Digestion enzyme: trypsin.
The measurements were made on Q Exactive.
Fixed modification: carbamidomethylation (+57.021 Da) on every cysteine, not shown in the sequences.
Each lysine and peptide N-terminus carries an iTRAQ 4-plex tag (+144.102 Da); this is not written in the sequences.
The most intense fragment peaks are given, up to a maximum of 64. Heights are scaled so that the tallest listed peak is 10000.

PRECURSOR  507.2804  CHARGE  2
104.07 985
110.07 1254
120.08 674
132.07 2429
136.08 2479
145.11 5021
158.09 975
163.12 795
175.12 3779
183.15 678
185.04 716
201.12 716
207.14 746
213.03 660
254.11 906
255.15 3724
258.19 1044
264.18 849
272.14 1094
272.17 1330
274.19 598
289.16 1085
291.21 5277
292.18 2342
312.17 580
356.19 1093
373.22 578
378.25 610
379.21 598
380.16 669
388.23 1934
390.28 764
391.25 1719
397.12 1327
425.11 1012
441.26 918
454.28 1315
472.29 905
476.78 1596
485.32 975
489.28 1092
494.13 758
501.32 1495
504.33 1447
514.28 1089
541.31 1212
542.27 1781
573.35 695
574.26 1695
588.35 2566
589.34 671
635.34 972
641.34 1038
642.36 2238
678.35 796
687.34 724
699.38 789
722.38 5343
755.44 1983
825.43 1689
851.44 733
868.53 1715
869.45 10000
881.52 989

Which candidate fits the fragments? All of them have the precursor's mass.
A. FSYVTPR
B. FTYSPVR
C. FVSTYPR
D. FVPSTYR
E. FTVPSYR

FSYVTPR, listed as A. Per candidate, the matched b and y ions number 9 for A, 4 for B, 6 for C, 5 for D and 4 for E.

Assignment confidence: confident
Interpreted peaks: immonium F = 120.08, immonium Y = 136.08, cleaved tag = 145.11, y1-NH3 = 158.09, y1 = 175.12, y2-NH3 = 255.15, a1 = 264.18, y2 = 272.17, b1 = 292.18, y3-NH3 = 356.19, y3 = 373.22, b2 = 379.21, y4-H2O = 454.28, y4 = 472.29, a3 = 514.28, b3 = 542.27, b4 = 641.34, y6 = 722.38